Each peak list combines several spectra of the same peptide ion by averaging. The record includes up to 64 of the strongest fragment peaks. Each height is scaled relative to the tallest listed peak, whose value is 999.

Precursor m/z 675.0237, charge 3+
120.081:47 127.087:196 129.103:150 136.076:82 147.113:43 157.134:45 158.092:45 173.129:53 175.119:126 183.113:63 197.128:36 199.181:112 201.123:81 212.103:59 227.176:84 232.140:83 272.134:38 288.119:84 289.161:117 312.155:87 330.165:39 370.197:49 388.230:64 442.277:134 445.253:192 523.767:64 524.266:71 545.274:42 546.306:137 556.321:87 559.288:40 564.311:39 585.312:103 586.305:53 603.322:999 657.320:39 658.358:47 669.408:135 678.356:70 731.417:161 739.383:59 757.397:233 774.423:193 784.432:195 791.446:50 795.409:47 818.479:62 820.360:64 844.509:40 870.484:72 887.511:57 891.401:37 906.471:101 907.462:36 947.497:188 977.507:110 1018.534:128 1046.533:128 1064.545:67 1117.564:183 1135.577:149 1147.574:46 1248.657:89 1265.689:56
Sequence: LLAEHNLDASAIK[+43.9898]GTGVGGR 99%
Modifications: carboxylation on K13; Molecular formula: C85H143N27O30; Theoretical neutral mass: 2022.0494 Da; Protein: Dihydrolipoyllysine-residue succinyltransferase component of 2-oxoglutarate dehydrogenase complex (sucB, P0AFG6); Protein positions: 121-140; Organism: Escherichia coli; Residues whose order the peaks leave open: A3-H5
Fragment annotation:
158.092  y1-NH3
175.119  y1
199.181  a2
227.176  b2
232.140  y2
272.134  y3-NH3
289.161  y3
388.230  y4
445.253  y5
524.266  b10-NH3 2+
546.306  y6
564.311  b5
585.312  y7-H2O
586.305  y7-NH3
603.322  y7
678.356  b6
739.383  b14 2+
757.397  y8-H2O
774.423  b7-NH3
791.446  b7
870.484  y9-H2O
906.471  b8
907.462  b8 iso1
977.507  b9
1064.545  b10
1135.577  b11
1248.657  b12

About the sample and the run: Origin (species): Escherichia coli. Fragmented by HCD.